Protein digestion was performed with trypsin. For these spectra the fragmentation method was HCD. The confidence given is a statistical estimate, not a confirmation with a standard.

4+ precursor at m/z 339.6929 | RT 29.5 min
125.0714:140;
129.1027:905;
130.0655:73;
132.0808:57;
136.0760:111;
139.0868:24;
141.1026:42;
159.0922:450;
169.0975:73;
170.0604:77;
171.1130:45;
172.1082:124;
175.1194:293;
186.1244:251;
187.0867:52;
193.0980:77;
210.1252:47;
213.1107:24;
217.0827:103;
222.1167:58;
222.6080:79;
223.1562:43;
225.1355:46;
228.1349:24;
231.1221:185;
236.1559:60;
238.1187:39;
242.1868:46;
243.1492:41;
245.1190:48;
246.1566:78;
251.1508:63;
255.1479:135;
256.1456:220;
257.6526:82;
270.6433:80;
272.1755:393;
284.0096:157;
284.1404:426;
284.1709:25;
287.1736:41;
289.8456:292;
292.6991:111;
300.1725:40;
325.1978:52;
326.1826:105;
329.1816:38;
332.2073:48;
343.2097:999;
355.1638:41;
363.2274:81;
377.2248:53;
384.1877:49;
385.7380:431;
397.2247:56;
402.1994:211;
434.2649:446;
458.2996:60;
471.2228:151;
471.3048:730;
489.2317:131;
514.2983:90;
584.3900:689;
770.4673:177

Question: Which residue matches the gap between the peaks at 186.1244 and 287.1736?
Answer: The step is 101.0492; threonine (T) has residue mass 101.0477 and matches it.

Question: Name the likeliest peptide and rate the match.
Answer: GKTDSPWIKPAR
Match confidence: 99%

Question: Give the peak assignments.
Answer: 175.1194 -> y1+, 246.1566 -> y2+, 343.2097 -> y3+, 172.1082 -> y3++, 471.3048 -> y4+, 236.1559 -> y4++, 584.3900 -> y5+, 292.6991 -> y5++, 770.4673 -> y6+, 385.7380 -> y6++, 434.2649 -> y7++, 289.8456 -> y7+++, 186.1244 -> b2+, 287.1736 -> b3+, 402.1994 -> b4+, 489.2317 -> b5+, 245.1190 -> b5++, 325.1978 -> y3-H2O+, 326.1826 -> y3-NH3+, 377.2248 -> y6-NH3++, 169.0975 -> b2-NH3+, 384.1877 -> b4-H2O+, 471.2228 -> b5-H2O+, 217.0827 -> TD internal, 242.1868 -> IK internal, 256.1456 -> PW-CO internal, 272.1755 -> WI-CO internal, 284.1404 -> PW internal, 300.1725 -> WI internal, 397.2247 -> PWI internal, 159.0922 -> imm(W)

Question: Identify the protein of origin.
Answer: Histone-lysine N-methyltransferase EHMT1 (EHMT1, Q9H9B1), residues 431 to 442.

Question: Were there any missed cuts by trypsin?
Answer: The missed-cleavage count is 1, with no cut after K2.